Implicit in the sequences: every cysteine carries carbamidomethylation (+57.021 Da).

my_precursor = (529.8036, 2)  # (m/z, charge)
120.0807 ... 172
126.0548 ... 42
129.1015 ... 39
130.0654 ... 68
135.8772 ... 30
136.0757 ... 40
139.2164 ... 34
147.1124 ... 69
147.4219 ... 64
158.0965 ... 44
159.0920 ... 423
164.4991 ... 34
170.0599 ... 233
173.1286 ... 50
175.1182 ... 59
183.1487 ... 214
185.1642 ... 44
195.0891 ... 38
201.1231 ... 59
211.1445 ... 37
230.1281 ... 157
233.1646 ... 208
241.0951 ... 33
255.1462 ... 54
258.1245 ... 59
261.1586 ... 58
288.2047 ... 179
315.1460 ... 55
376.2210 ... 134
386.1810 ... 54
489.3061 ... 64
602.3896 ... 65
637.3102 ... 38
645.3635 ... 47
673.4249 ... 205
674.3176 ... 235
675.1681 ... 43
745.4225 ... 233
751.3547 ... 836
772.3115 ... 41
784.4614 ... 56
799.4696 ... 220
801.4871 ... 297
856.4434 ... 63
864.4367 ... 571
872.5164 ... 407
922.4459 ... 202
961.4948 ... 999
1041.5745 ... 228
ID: WAQALIGTAK
Match probability: 99%
Share of listed intensity explained: 27% | Stretches of unproven order: G7-A9
Interpreted peaks:
120.0807 ... 172 [?]
126.0548 ... 42 [?]
129.1015 ... 39 [y1-H2O]
130.0654 ... 68 [?]
135.8772 ... 30 [?]
136.0757 ... 40 [?]
139.2164 ... 34 [?]
147.1124 ... 69 [y1]
147.4219 ... 64 [?]
158.0965 ... 44 [?]
159.0920 ... 423 [imm. W]
164.4991 ... 34 [?]
170.0599 ... 233 [?]
173.1286 ... 50 [?]
175.1182 ... 59 [?]
183.1487 ... 214 [?]
185.1642 ... 44 [?]
195.0891 ... 38 [?]
201.1231 ... 59 [y2-NH3]
211.1445 ... 37 [?]
230.1281 ... 157 [a2]
233.1646 ... 208 [?]
241.0951 ... 33 [?]
255.1462 ... 54 [?]
258.1245 ... 59 [b2]
261.1586 ... 58 [?]
288.2047 ... 179 [?]
315.1460 ... 55 [?]
376.2210 ... 134 [y4]
386.1810 ... 54 [b3]
489.3061 ... 64 [y5]
602.3896 ... 65 [y6]
637.3102 ... 38 [?]
645.3635 ... 47 [?]
673.4249 ... 205 [y7]
674.3176 ... 235 [?]
675.1681 ... 43 [?]
745.4225 ... 233 [?]
751.3547 ... 836 [?]
772.3115 ... 41 [?]
784.4614 ... 56 [y8-NH3]
799.4696 ... 220 [?]
801.4871 ... 297 [y8]
856.4434 ... 63 [?]
864.4367 ... 571 [?]
872.5164 ... 407 [y9]
922.4459 ... 202 [?]
961.4948 ... 999 [?]
1041.5745 ... 228 [?]

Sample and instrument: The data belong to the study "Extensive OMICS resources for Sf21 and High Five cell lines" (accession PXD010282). Species in the dataset: Spodoptera frugiperda and Trichoplusia ni. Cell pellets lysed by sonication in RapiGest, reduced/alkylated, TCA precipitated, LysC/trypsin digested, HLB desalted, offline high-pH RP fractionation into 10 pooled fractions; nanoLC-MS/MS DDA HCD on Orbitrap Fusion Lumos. The digest was prepared with trypsin. The peak lists were processed by MaxQuant, which moves fragments of known charge to their 1+ m/z.